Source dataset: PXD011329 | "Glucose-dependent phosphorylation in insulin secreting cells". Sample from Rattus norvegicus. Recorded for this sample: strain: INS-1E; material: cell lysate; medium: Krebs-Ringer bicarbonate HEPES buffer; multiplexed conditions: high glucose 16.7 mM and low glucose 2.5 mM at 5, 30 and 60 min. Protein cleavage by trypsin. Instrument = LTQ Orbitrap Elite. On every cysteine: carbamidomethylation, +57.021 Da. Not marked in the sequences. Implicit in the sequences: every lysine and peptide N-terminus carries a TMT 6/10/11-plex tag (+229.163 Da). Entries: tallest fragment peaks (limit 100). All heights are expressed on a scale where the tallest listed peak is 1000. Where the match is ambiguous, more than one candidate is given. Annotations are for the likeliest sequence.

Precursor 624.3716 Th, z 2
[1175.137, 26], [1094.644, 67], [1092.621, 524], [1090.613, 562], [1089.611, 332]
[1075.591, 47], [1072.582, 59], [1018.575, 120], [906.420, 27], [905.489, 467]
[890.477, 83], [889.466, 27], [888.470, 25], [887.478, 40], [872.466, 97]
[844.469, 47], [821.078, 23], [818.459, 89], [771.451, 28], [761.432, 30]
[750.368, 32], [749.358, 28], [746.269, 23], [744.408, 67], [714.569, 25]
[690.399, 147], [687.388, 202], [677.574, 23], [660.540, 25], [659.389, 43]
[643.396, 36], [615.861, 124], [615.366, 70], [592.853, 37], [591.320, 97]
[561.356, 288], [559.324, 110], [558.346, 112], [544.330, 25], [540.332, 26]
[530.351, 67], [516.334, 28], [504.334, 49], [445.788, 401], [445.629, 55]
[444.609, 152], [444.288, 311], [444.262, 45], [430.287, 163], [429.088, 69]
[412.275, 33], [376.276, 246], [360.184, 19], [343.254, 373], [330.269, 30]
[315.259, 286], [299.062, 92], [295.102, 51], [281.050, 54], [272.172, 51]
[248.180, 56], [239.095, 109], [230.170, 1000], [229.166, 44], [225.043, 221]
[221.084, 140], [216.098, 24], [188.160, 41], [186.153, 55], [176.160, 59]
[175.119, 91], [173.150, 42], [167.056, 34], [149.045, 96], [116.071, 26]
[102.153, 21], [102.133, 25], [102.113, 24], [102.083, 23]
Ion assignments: y1 376.276 | y2 504.334 | y3 561.356 | y4 690.399 | y5 818.459 | y6 905.489 | b1 343.254 | b2 430.287 | b3 558.346 | b4 687.388 | b5 744.408 | b6 872.466 | y3-17 544.330 | y6-18 887.478 | y6-17 888.470 | b2-18 412.275 | b3-18 540.332 | a1 315.259 | a3 530.351 | a4 659.389 | a6 844.469 | parent-18(2+) 615.366 | parent-17(2+) 615.861 | intact tag 230.170 | y6-17 isotope 889.466
First choice: ISQEGQK
Confidence: 99%
Also possible: -
PTMs: only the fixed ones | Formula: C48[13C]8H96N12[15N]2O17 | Precursor error: -0.0 ppm | Intensity explained: 46% | Cleavages seen: 6 of 6 | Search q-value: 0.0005 | Observed mass: 1246.729 Da